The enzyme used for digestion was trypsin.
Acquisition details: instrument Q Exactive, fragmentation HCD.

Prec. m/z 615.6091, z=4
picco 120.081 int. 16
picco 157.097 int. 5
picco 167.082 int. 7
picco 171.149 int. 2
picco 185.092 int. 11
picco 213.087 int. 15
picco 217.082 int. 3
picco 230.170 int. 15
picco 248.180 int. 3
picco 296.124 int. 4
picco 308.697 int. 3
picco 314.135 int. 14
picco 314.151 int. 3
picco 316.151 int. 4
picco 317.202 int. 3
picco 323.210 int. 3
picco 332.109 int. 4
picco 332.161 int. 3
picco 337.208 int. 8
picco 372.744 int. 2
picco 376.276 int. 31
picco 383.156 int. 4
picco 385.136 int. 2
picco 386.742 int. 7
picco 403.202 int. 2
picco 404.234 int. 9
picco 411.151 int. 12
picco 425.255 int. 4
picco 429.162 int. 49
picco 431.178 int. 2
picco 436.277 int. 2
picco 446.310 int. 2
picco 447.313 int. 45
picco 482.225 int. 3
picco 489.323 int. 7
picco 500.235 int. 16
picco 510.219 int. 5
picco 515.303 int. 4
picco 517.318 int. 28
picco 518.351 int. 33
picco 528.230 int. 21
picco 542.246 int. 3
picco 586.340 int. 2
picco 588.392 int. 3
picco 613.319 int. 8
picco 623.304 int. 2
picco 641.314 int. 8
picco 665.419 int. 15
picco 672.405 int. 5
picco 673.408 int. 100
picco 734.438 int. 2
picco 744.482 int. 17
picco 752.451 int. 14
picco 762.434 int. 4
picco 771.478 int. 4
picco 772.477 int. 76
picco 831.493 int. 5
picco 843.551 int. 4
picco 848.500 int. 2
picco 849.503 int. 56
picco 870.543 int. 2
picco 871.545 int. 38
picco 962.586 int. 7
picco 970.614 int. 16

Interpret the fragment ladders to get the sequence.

The neutral mass of the precursor (m/z 615.6091, 4+) is 2458.407 Da.

y ions, from the C-terminus, starting at water plus a proton (19.018):
y1 376.276: +357.258 = K(+229.16)
y2 447.313: +71.037 = A
y3 518.351: +71.038 = A
y4 665.419: +147.068 = F
y5 752.451: +87.032 = S
y6 849.503: +97.052 = P
y7 962.586: +113.083 = L/I
The last y ion falls 1496.83 short of MH+, which corresponds to an unresolved gap

The b ladder begins at 1.007 (a proton) and is read from the N-terminus:
b1 317.202: +316.195 = S with the terminal +229.16
b2 404.234: +87.032 = S
b3 517.318: +113.084 = L/I
b? 673.408: +156.090 = a gap, perhaps R, or G + V
b? 772.477: +99.069 = V
b? 871.545: +99.068 = V
b? 970.614: +99.069 = V

From b 970.614, y 962.586 and the neutral mass: 527.22 = an unresolved gap

Partial sequence: [+229.1629]-SSL<gap 156.090>VVV<gap 527.22>LPSFAAK[+229.1629]. Any L could be I.

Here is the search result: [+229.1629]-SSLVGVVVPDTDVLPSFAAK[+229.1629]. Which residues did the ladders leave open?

VG accounts for the 156.090 gap (calc. 156.090).
PDTDV accounts for the 527.22 gap (calc. 527.223).
The whole peptide comes to 2458.409 Da, against 2458.407 measured.

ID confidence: almost certain
Interpreted peaks:
- 376.276: y1 +K[+229.1629]
- 447.313: y2 +A
- 518.351: y3 +A
- 665.419: y4 +F
- 752.451: y5 +S
- 849.503: y6 +P
- 425.255: y6^2
- 962.586: y7 +L
- 317.202: b1 +[+229.1629]-S
- 404.234: b2 +S
- 517.318: b3 +L
- 673.408: b5 +VG
- 772.477: b6 +V
- 871.545: b7 +V
- 970.614: b8 +V
- 734.438: y5-H2O
- 831.493: y6-H2O
- 489.323: a3
- 744.482: a6
- 843.551: a7
- 157.097: int. VG
- 167.082: int. PS-H2O
- 185.092: int. PS
- 213.087: int. PD
- 217.082: int. DT
- 296.124: int. PDT-H2O
- 314.135: int. PDT
- 314.151: int. PSF-H2O
- 316.151: int. TDV
- 332.109: int. DTD
- 332.161: int. PSF
- 429.162: int. PDTD
- 431.178: int. DTDV
- 528.230: int. PDTDV
- 641.314: int. PDTDVL
- 120.081: imm. F
- 230.170: tag ion